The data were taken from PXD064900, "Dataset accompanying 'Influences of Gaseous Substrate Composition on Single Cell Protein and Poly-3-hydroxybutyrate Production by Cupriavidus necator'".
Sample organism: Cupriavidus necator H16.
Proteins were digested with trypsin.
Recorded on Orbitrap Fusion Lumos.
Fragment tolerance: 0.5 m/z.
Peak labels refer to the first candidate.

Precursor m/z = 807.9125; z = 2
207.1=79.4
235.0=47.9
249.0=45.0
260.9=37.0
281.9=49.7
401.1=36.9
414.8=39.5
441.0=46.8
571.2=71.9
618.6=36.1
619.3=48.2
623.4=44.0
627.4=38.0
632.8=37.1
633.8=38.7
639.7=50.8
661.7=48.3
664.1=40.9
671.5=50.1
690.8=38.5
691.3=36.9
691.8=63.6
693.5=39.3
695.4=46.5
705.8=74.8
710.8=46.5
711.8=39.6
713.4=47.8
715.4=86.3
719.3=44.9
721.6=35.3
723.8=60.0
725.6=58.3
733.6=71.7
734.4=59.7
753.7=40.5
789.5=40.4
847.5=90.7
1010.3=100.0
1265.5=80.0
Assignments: 571.2 is y5; 847.5 is y7; 1010.3 is y8; 1265.5 is y11; 690.8 is y12++; 235.0 is b2; 207.1 is a2
Candidates, best first:
#1 SFDPSAYLYPVSLR (90%)
PTMs: none
Theoretical neutral mass: 1613.8090 Da
Explained intensity: 24%
Bond coverage: 5 of 13
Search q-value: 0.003
Source protein: Surface lipoprotein, VacJ-like (vacJ, Q0K679)
Position in protein: 168-181
Organism: Cupriavidus necator
Residues whose order the peaks leave open: S1-F2, P4-A6, L8-Y9, P10-R14